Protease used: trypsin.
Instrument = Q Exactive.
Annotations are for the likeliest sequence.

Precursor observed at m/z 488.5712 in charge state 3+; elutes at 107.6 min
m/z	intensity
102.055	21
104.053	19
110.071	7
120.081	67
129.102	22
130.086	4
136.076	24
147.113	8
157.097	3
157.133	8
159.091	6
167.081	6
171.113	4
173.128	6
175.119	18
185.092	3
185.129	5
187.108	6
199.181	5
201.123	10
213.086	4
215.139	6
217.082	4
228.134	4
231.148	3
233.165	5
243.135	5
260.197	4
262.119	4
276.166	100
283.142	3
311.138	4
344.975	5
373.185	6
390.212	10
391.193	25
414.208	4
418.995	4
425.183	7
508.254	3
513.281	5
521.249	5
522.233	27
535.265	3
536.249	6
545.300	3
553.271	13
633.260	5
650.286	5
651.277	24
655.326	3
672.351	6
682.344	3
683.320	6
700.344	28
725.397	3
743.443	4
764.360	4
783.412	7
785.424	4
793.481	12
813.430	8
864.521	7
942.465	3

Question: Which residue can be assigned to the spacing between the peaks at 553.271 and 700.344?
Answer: Subtraction gives 147.073, which matches the residue mass of phenylalanine (F) (147.068).

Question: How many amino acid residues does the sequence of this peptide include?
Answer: The peptide has 11 residues.

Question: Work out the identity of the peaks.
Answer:
imm E: 102.06
imm M: 104.05
imm F: 120.08
imm Y: 136.08
y1: 175.12
internal LE-CO: 215.14
internal N[Deamidated]T: 217.08
internal LE: 243.14
internal NF: 262.12
y2: 276.17
internal FY-CO: 283.14
internal FY: 311.14
b3-NH3: 373.19
b3: 390.21
y3: 391.19
internal NFY: 425.18
y4: 522.23
b4-H2O: 535.27
b4-NH3: 536.25
b4: 553.27
y5-H2O: 633.26
y5: 651.28
a5: 672.35
b5-NH3: 683.32
b5: 700.34
y6: 764.36
b6: 813.43
b7: 942.47

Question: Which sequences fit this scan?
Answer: KNFYFLEMN[Deamidated]TR
Conf.: almost certain, 99%

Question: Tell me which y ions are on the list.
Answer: y1, y2, y3, y4, y5 and y6.

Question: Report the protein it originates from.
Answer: Propionyl-CoA carboxylase alpha chain, mitochondrial (PCCA, P05165, Homo sapiens), residues 343 to 353 (not unique: other genes encoding it, 1).

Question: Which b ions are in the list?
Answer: b3, b4, b5, b6 and b7.